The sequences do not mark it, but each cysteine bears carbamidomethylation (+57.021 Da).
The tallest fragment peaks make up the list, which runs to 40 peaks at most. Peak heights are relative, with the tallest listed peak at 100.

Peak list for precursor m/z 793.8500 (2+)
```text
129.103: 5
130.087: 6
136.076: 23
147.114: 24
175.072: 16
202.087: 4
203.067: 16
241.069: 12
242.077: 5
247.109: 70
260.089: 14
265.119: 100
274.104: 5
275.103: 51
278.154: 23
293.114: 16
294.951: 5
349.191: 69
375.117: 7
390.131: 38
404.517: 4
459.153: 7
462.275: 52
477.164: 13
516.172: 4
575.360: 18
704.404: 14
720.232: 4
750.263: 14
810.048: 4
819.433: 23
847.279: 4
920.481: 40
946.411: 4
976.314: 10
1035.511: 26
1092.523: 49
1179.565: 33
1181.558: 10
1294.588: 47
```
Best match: EYDSGDTDEIIAMK [confident]
Explained intensity: 84%
Backbone bonds with an ion: 12 of 13
Species: Homo sapiens
Order not shown by the fragments: E1-Y2
Peak assignments:
147.114  y1
278.154  y2
349.191  y3
462.275  y4
575.360  y5
704.404  y6
819.433  y7
920.481  y8
1035.511  y9
1092.523  y10
1179.565  y11
1294.588  y12
293.114  b2
129.103  y1-H2O
130.087  y1-NH3
275.103  b2-H2O
390.131  b3-H2O
477.164  b4-H2O
750.263  b7-H2O
265.119  a2
175.072  int(DS-CO)
203.067  int(DS)
242.077  int(DSG-H2O)
260.089  int(DSG)
274.104  int(GDT)
375.117  int(DSGD)
136.076  imm(Y)

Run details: Sample origin: Homo sapiens. Digested with trypsin. Fragmentation method: HCD.